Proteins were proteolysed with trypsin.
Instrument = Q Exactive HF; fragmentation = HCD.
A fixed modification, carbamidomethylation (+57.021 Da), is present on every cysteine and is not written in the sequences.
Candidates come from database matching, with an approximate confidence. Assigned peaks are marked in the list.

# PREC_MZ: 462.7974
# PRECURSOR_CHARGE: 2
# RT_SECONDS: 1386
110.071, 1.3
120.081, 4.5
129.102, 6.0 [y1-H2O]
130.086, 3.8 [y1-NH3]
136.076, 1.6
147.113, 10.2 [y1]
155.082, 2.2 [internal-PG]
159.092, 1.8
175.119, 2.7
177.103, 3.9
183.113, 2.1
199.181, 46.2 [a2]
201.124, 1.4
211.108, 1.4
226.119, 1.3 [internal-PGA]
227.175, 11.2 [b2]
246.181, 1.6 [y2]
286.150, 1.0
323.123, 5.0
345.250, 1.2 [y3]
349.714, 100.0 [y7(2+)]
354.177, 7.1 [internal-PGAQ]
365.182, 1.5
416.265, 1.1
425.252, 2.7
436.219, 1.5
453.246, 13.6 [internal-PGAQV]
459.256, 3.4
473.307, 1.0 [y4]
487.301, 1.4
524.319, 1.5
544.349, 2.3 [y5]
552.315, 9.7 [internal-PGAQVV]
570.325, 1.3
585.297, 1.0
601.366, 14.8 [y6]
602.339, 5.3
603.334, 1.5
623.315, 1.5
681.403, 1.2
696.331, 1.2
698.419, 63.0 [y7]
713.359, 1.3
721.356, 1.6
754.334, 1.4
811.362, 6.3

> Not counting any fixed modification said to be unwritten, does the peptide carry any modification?
No, nothing to report.

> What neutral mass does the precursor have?
It comes to 923.580 Da, via (m/z − 1.00728) × 2.

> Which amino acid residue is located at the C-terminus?
K, lysine.

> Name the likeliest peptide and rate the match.
  LIPGAQVVK, 0.99

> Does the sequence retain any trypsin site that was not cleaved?
No, none.